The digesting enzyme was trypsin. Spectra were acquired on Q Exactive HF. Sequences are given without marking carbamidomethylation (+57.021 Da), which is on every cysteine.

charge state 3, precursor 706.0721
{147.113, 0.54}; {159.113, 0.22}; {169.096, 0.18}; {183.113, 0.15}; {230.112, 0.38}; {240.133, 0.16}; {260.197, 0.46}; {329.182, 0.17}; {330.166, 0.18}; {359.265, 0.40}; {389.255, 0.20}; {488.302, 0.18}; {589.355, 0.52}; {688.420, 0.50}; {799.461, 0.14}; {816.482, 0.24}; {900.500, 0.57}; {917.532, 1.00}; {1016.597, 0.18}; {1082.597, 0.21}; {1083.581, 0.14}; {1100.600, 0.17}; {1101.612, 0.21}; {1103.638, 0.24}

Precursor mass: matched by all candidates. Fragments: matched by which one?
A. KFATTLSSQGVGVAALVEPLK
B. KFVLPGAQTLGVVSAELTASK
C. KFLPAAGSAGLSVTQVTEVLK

Choice C (KFLPAAGSAGLSVTQVTEVLK).

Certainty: 99%
Assigned peaks:
147.113	y1
169.096	int. PA
230.112	int. TQ
240.133	int. PAA
260.197	y2
329.182	int. VTQ
330.166	int. VTE
359.265	y3
389.255	b3
488.302	y4
589.355	y5
688.420	y6
799.461	y7-NH3
816.482	y7
900.500	b10
917.532	y8
1016.597	y9
1082.597	b12-H2O
1083.581	b12-NH3
1100.600	b12
1101.612	b12 isotope
1103.638	y10